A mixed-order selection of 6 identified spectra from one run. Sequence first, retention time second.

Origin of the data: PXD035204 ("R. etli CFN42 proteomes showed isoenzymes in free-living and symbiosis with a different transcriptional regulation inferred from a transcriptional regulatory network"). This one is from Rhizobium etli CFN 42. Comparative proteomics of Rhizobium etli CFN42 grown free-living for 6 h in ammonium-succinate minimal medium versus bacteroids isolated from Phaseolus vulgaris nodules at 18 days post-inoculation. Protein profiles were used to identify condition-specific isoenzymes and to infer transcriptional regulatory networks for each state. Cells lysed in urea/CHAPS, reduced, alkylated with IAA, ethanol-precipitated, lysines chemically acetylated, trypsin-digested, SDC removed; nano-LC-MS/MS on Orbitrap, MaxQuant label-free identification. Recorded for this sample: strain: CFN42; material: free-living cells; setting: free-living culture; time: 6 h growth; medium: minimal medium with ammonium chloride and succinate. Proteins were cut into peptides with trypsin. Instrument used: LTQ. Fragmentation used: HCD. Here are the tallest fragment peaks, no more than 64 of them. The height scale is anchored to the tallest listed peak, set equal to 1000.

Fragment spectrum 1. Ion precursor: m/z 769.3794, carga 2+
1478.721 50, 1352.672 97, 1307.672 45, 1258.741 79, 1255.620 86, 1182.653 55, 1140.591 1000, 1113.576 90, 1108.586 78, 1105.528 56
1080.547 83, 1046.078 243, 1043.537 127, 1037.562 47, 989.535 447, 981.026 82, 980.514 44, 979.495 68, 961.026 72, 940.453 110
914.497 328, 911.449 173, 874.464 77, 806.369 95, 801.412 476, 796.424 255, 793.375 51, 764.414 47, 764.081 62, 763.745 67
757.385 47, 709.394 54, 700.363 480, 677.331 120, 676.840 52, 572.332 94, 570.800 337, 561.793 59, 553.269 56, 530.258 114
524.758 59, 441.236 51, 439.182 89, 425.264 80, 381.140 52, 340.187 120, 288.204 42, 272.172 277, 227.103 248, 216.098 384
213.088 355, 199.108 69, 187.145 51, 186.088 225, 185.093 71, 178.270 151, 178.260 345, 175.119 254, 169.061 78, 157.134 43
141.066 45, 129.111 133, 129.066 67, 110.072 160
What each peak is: 175.119 y1 | 700.363 y6 | 801.412 y7 | 914.497 y8 | 1043.537 y9 | 1140.591 y10 | 570.800 y10++ | 1255.620 y11 | 1352.672 y12 | 676.840 y12++ | 186.088 b2 | 561.793 y10-H2O++ | 169.061 b2-NH3 | 381.140 b4-NH3 | 340.187 internal PEI | 439.182 internal PDPE | 441.236 internal PEIT
Interpretation: ANPDPEITPEEVAR
ID confidence: very strong
Elution time: 86.5 minutes

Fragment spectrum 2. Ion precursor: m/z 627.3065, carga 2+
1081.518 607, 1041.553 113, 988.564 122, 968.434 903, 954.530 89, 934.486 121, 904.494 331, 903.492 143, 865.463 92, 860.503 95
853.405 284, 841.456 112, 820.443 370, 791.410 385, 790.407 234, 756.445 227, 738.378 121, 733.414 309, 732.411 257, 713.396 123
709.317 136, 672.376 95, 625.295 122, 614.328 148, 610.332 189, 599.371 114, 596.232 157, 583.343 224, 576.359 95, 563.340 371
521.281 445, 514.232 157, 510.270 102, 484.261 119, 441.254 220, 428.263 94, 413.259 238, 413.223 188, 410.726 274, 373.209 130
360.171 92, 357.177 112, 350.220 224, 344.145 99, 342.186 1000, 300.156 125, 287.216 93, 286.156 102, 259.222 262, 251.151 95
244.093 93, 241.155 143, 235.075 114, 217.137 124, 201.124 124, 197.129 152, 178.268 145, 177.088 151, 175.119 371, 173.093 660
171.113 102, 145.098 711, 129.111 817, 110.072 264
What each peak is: 177.088 y2 | 373.209 y4 | 510.270 y5 | 625.295 y6 | 738.378 y7 | 853.405 y8 | 968.434 y9 | 1081.518 y10 | 173.093 b2 | 145.098 a2 | 300.156 internal ALD | 344.145 internal LDD | 110.072 imm(H)
Interpretation: TALDDIDHPVTG
ID confidence: very strong
Elution time: 97.6 minutes

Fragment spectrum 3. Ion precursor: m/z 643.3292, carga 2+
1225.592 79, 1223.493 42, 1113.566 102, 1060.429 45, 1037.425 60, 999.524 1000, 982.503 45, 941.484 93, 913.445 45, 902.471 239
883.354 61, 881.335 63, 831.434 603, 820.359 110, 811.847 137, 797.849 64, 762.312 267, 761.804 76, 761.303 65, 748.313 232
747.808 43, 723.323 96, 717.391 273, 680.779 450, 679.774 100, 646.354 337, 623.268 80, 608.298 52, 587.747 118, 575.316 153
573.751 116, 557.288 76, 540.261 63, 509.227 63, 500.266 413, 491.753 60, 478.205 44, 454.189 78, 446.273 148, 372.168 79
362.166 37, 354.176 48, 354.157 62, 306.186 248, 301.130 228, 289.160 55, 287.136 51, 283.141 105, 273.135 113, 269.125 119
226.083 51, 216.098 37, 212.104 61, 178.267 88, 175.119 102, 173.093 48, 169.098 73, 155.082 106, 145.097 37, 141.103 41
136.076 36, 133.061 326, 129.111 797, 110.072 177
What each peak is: 175.119 y1 | 446.273 y4 | 575.316 y5 | 646.354 y6 | 717.391 y7 | 831.434 y8 | 902.471 y9 | 999.524 y10 | 500.266 y10++ | 1113.566 y11 | 557.288 y11++ | 173.093 b2 | 287.136 b3 | 982.503 y10-NH3 | 491.753 y10-NH3++ | 155.082 b2-H2O | 269.125 b3-H2O | 145.097 a2 | 141.103 internal PA-CO | 169.098 internal PA | 212.104 internal NP | 216.098 internal TN | 283.141 internal NPA | 354.176 internal PANA
Interpretation: ATNPANAAEGTIR
ID confidence: very strong
Elution time: 54.5 minutes

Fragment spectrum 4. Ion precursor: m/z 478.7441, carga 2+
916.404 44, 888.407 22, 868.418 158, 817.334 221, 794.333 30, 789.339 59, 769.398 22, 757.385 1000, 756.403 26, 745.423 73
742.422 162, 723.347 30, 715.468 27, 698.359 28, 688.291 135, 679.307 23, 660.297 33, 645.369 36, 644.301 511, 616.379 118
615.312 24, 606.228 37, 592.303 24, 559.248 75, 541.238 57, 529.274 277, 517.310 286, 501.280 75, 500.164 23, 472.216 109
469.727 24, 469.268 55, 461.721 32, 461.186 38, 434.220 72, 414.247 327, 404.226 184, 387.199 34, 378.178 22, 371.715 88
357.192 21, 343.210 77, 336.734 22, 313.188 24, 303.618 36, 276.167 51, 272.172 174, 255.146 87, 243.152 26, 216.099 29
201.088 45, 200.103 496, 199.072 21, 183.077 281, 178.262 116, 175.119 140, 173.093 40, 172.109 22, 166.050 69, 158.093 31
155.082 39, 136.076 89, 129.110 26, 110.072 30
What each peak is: 175.119 y1 | 272.172 y2 | 343.210 y3 | 414.247 y4 | 529.274 y5 | 644.301 y6 | 757.385 y7 | 200.103 b2 | 313.188 b3 | 158.093 y1-NH3 | 255.146 y2-NH3 | 868.418 y8-NH3 | 434.220 y8-H2O++ | 183.077 b2-NH3 | 172.109 a2
Interpretation: AQLN(+0.98)DAAPR
ID confidence: very strong
Elution time: 39.7 minutes

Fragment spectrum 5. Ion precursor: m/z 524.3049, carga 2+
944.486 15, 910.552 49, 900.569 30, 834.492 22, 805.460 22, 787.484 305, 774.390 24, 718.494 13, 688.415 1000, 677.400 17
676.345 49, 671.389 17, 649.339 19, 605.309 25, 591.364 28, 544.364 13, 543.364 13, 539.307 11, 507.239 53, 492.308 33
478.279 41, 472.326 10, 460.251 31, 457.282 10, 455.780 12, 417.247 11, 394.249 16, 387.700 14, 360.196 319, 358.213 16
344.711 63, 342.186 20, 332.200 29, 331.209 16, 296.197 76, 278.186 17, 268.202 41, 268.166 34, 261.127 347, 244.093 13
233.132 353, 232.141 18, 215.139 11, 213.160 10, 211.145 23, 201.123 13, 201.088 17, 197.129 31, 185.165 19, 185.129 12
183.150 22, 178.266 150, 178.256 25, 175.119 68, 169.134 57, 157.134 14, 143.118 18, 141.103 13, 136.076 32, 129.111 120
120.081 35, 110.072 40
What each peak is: 175.119 y1 | 232.141 y2 | 331.209 y3 | 478.279 y4 | 591.364 y5 | 688.415 y6 | 344.711 y6++ | 787.484 y7 | 394.249 y7++ | 900.569 y8 | 261.127 b2 | 360.196 b3 | 671.389 y6-NH3 | 197.129 b2-CH4SO | 296.197 b3-CH4SO | 342.186 b3-H2O | 233.132 a2 | 332.200 a3 | 492.308 parent-CH4SO++ | 183.150 internal PL-CO | 185.165 internal IV-CO | 211.145 internal PL | 213.160 internal IV | 358.213 internal PLF | 457.282 internal VPLF | 120.081 imm(F)
Interpretation: M(+15.99)IVPLFVGR
ID confidence: very strong
Elution time: 128.2 minutes

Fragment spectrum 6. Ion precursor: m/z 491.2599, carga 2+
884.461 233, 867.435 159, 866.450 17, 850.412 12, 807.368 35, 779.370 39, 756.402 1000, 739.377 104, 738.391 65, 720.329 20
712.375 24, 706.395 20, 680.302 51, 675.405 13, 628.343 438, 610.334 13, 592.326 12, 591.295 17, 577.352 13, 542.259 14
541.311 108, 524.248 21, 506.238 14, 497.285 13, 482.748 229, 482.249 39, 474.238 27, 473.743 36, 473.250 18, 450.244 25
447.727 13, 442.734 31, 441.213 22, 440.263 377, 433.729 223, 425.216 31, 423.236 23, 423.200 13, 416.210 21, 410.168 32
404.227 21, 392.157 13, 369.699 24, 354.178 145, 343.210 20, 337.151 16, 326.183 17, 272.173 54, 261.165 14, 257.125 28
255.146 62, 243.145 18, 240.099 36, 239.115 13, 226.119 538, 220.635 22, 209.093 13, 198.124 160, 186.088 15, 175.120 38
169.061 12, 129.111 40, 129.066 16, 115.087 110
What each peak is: 175.120 y1 | 272.173 y2 | 343.210 y3 | 440.263 y4 | 220.635 y4++ | 541.311 y5 | 628.343 y6 | 756.402 y7 | 884.461 y8 | 442.734 y8++ | 226.119 b2 | 354.178 b3 | 441.213 b4 | 542.259 b5 | 255.146 y2-NH3 | 423.236 y4-NH3 | 610.334 y6-H2O | 738.391 y7-H2O | 739.377 y7-NH3 | 369.699 y7-H2O++ | 866.450 y8-H2O | 867.435 y8-NH3 | 433.729 y8-H2O++ | 209.093 b2-NH3 | 337.151 b3-NH3 | 423.200 b4-H2O | 524.248 b5-H2O | 198.124 a2 | 326.183 a3 | 482.748 parent-NH3++ | 257.125 internal QQ
Interpretation: PQQSTPAPR
ID confidence: very strong
Elution time: 27.6 minutes